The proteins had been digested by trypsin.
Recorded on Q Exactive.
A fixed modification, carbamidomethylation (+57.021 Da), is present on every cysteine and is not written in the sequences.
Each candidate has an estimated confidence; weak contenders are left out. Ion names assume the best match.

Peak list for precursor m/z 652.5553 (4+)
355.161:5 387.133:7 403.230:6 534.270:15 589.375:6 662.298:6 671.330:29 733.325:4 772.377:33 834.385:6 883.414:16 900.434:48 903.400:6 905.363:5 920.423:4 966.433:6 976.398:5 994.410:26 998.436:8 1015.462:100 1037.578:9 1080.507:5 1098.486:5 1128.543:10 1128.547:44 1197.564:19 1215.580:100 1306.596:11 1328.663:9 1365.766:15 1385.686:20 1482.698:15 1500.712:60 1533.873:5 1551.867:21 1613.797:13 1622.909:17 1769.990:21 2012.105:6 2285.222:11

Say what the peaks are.
387.133 → internal CPE
403.230 → y3
534.270 → y4
662.298 → b5
671.330 → y5
772.377 → y6
883.414 → y7-NH3
900.434 → y7
905.363 → b7-H2O
976.398 → b8-H2O
994.410 → b8
998.436 → y8-NH3
1015.462 → y8
1128.547 → y9
1197.564 → y10-H2O
1215.580 → y10
1328.663 → y11
1385.686 → y12
1482.698 → y13-H2O
1500.712 → y13
1613.797 → y14

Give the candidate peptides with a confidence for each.
FKCPECTAIDGLSLDQTHMVER - high, 99%

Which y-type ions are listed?
y3, y4, y5, y6, y7, y8, y9, y10, y11, y12, y13 and y14.

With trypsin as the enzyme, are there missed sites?
missed=1; after K2.